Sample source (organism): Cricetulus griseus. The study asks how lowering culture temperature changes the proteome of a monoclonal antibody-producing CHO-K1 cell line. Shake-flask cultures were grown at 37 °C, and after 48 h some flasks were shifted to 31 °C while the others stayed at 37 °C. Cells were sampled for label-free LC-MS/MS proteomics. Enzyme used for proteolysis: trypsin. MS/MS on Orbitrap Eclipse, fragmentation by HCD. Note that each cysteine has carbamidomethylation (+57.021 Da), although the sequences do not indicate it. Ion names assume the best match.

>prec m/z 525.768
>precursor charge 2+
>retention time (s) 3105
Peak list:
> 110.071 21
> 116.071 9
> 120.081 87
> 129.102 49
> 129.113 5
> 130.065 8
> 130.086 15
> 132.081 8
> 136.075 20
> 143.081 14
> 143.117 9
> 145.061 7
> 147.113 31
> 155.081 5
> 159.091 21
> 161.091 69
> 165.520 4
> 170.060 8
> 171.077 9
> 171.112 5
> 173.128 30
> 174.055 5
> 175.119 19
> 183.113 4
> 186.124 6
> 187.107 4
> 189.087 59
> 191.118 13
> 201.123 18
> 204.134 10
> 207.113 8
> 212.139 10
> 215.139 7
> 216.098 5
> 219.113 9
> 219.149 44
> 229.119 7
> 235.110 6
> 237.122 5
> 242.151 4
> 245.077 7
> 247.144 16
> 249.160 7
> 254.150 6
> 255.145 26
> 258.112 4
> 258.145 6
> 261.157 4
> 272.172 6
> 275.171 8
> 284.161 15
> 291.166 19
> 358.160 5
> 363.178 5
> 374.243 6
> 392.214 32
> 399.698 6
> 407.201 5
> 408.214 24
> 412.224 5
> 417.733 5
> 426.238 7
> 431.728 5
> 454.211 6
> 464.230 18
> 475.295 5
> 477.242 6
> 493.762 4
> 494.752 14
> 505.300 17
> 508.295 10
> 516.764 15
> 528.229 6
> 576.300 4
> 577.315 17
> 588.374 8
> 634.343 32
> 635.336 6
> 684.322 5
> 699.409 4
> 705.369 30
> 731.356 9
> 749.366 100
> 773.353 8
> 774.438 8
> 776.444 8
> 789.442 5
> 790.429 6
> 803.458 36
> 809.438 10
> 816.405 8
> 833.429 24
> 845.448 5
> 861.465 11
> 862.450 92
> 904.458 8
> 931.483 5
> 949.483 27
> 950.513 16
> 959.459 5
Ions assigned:
y1: 147.113
y2: 204.134
y3: 291.166
y4: 392.214
y5: 505.300
y6: 634.343
y7: 749.366
y8: 862.450
y8++: 431.728
y9: 949.483
b2: 189.087
y1-H2O: 129.102
y1-NH3: 130.086
y2-H2O: 186.124
y2-NH3: 187.107
y7-H2O: 731.356
b2-H2O: 171.077
b3-H2O: 284.161
b5-H2O: 528.229
a2: 161.091
prec-H2O++: 516.764
int. LDE: 358.160
Peptide call: TSLDEITSGK, probability 99%
Mods: none
Intensity explained: 42%
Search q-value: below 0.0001
Order taken from the database: none
Probably co-isolated: FAQQITGMR/2 at m/z 526.27, with y1 175.119, b2 219.113, y3 363.178, y4 464.230, y5 577.315, y6 705.369, y7 833.429